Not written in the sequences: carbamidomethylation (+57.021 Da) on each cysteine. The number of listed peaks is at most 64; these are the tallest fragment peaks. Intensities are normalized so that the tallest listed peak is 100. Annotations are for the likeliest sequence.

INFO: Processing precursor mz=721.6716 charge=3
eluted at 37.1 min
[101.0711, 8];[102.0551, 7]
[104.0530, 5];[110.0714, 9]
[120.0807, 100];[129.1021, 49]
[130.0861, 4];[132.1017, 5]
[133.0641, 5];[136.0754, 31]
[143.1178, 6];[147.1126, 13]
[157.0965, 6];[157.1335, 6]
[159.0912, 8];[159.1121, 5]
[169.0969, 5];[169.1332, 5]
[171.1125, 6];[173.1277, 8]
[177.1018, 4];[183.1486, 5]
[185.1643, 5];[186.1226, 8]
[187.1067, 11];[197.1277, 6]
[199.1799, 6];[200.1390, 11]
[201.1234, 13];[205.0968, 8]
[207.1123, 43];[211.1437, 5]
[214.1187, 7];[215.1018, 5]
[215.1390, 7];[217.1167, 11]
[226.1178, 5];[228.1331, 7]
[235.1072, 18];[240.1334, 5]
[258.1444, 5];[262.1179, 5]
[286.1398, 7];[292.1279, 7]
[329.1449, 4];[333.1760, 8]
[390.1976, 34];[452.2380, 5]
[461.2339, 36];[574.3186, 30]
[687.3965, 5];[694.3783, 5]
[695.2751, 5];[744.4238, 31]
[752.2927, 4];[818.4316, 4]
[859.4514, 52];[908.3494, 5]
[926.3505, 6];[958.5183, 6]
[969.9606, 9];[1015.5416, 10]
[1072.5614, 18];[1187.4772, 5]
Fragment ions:
mz,ion
147.1126,y1 +K
333.1760,y3 +GE
390.1976,y4 +G
461.2339,y5 +A
574.3186,y6 +L
687.3965,y7 +L
744.4238,y8 +G
859.4514,y9 +D
958.5183,y10 +V
1015.5416,y11 +G
1072.5614,y12 +G
235.1072,b2 +SF
292.1279,b3 +G
129.1021,y1-H2O
130.0861,y1-NH3
258.1444,y2-H2O
695.2751,b8-H2O
752.2927,b9-H2O
1187.4772,b14-H2O
207.1123,a2
143.1178,internal-GL-CO
157.0965,internal-GV
171.1125,internal-GL
177.1018,internal-FG-CO
187.1067,internal-VD-CO
205.0968,internal-FG
214.1187,internal-GGV
215.1018,internal-VD
262.1179,internal-FGG
286.1398,internal-DGL
329.1449,internal-GGVD
102.0551,immonium E
120.0807,immonium F
136.0754,immonium Y
Assignment: SFGSGGGYGSSFGGVDGLLAGGEK (99%)
Chemical formula: C94H139N25O34 | Precursor mass error: +0.6 ppm | Cleavages seen: 13 of 23 | Protein: Keratin, type I cytoskeletal 17 (KRT17, Q04695) | Protein positions: 62-85 | Organism: Homo sapiens | Precursor neutral mass: 2161.993 Da | Order not shown by the fragments: S1-F2, S4-F12, G22-E23

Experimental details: The origin of the sample is Homo sapiens. Method used for fragmentation: HCD.